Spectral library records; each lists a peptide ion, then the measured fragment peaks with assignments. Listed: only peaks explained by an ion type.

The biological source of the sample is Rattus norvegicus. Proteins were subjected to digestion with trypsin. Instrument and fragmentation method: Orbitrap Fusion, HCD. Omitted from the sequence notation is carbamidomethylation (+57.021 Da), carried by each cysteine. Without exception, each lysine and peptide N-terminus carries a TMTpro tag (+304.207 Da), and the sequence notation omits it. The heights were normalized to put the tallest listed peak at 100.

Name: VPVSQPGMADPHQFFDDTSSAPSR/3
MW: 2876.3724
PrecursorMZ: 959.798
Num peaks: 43
155.081 6 int. PG
169.133 8 int. PV-CO
175.119 9 y1
197.128 6 int. PV
207.124 12 int. PH-CO
235.119 46 int. PH
266.124 8 int. HQ
284.160 6 int. PVS
286.122 4 int. PGM
305.214 19 tag ion
342.177 10 y3-NH3
357.159 5 int. PGMA
359.203 16 y3
363.177 13 int. PHQ
376.288 32 a1
404.283 100 b1
412.219 7 int. PVSQ
430.240 5 y4
472.186 32 int. PGMAD
517.273 4 y5
572.409 3 a3
600.403 19 b3
604.305 6 y6
669.424 4 b4-H2O
670.299 3 y12-H2O++
687.436 9 b4
705.352 28 y7
747.833 11 y13++
787.499 5 a5
796.360 7 y14++
796.861 12 y14++ iso1
797.484 8 b5-H2O
815.494 20 b5
820.379 18 y8
935.404 9 y9
1082.473 18 y10
1229.541 28 y11
1286.671 9 b10
1339.588 4 y12-H2O
1340.575 10 y12-NH3
1357.599 12 y12
1591.709 12 y14
1592.713 13 y14 iso1
Match probability: 99%

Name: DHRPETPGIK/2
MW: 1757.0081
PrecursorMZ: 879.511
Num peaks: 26
294.167 10 int. HR
305.214 8 tag ion
420.241 25 b1
451.319 25 y1
520.262 6 int. HRPE
557.299 3 b2
601.363 2 y8++
654.354 2 b9++
661.383 2 y9-NH3++
669.894 100 y9++
696.374 8 b3-NH3
713.401 14 b3
718.478 19 y4
819.525 5 y5
870.505 12 p-H2O++
870.999 14 p-NH3++
939.495 12 b5
1012.547 3 a6
1022.532 4 b6-H2O
1040.546 3 b6
1045.620 14 y7
1194.619 2 b8
1279.707 5 a9
1307.706 4 b9
1321.755 2 y9-NH3
1338.780 23 y9
Match probability: 99%